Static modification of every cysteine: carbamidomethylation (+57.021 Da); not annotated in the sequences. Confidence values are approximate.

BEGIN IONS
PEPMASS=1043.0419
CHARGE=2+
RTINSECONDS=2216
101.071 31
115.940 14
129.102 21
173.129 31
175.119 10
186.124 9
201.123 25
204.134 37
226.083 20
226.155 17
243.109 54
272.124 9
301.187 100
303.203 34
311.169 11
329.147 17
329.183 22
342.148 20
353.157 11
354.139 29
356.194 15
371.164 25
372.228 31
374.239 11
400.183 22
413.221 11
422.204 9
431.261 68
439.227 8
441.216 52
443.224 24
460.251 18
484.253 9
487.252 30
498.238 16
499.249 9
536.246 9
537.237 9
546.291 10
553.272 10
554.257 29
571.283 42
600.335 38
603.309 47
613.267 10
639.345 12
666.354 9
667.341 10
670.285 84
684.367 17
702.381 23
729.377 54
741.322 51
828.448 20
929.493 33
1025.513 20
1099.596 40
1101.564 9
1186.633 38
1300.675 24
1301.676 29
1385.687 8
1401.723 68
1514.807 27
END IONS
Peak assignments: -
Candidate peptides: unknown

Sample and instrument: Material from Equus caballus was analysed. The sample: material: embryo (conceptus). Cleavage enzyme: trypsin. Spectra were acquired by HCD fragmentation; the instrument was Q Exactive HF.